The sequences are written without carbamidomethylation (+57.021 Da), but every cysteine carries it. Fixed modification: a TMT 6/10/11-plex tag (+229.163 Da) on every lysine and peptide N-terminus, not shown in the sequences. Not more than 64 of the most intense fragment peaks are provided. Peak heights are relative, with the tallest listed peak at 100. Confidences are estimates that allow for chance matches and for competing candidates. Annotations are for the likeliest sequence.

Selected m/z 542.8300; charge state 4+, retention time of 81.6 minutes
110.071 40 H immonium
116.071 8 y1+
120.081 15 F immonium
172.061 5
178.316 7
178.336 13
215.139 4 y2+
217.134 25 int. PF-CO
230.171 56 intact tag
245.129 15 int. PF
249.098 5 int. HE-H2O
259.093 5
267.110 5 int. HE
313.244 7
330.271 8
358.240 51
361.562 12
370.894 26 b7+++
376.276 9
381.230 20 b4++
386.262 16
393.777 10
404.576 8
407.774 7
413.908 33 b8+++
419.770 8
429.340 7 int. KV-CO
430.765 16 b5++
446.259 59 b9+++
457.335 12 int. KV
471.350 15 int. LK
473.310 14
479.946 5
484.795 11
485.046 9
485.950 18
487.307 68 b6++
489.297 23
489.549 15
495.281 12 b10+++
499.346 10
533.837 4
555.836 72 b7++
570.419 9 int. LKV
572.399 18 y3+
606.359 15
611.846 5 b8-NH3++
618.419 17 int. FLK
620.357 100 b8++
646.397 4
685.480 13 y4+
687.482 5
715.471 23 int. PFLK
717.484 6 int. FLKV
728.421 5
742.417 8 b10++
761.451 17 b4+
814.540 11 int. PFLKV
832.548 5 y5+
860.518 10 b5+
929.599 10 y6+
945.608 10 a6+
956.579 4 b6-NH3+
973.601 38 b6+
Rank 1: RLFDVLHEPFLKVP
Conf.: secure, 99%
Mods: only the fixed ones
Chemical formula: C99[13C]8H168N22[15N]2O23
Monoisotopic mass: 2167.2923 Da
Error: -0.7 ppm
Share of listed intensity explained: 73%
Bonds covered: 10 of 13
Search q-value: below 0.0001
Organism: Homo sapiens
Precursor neutral mass: 2167.291 Da

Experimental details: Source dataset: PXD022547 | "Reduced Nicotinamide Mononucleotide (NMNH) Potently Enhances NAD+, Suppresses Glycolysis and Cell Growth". Sample species: Homo sapiens. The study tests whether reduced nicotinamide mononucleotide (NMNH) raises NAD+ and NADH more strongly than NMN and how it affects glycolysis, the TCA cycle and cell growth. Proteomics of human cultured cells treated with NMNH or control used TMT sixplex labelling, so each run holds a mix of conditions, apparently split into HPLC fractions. Conditions of this sample: material: cultured cells. Digestion enzyme: trypsin. Acquisition: HCD on Orbitrap Fusion Lumos.